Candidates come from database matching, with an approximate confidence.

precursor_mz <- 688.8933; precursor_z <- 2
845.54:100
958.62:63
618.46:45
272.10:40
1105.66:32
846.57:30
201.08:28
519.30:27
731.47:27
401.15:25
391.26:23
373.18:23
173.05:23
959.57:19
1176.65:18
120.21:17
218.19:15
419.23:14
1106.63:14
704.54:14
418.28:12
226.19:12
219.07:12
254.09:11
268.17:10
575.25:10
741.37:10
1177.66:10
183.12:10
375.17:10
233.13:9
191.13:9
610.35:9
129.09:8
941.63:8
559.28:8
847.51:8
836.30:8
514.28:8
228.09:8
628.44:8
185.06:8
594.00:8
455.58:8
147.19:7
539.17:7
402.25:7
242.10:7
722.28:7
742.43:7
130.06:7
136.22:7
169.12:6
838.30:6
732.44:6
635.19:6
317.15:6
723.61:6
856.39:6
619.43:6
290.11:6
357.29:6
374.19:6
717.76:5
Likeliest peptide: EAAFINLVTTVAK, probability 99%
PTMs: none
Chemical formula: C63H105N15O19
Backbone bonds with an ion: 11 of 12
Neutral mass: 1375.772 Da
Annotated peaks: 120.21 = F immonium; 129.09 = y1-H2O+; 147.19 = y1+; 173.05 = a2+; 183.12 = b2-H2O+; 201.08 = b2+; 218.19 = y2+; 254.09 = b3-H2O+; 272.10 = b3+; 317.15 = y3+; 357.29 = y7-H2O++; 391.26 = a4+; 401.15 = b4-H2O+; 402.25 = b4-H2O+ isotope; 418.28 = y4+; 419.23 = b4+; 514.28 = b5-H2O+; 519.30 = y5+; 618.46 = y6+; 619.43 = y6+ isotope; 628.44 = b6-H2O+; 731.47 = y7+; 732.44 = y7+ isotope; 741.37 = b7-H2O+; 845.54 = y8+; 846.57 = y8+ isotope; 941.63 = y9-NH3+; 958.62 = y9+; 959.57 = b9+; 1105.66 = y10+; 1106.63 = y10+ isotope; 1176.65 = y11+; 1177.66 = y11+ isotope

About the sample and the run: The peptides result from digestion with trypsin. The spectra come from Orbitrap Fusion, and fragmentation was by HCD. Fragment tolerance: 0.5 m/z.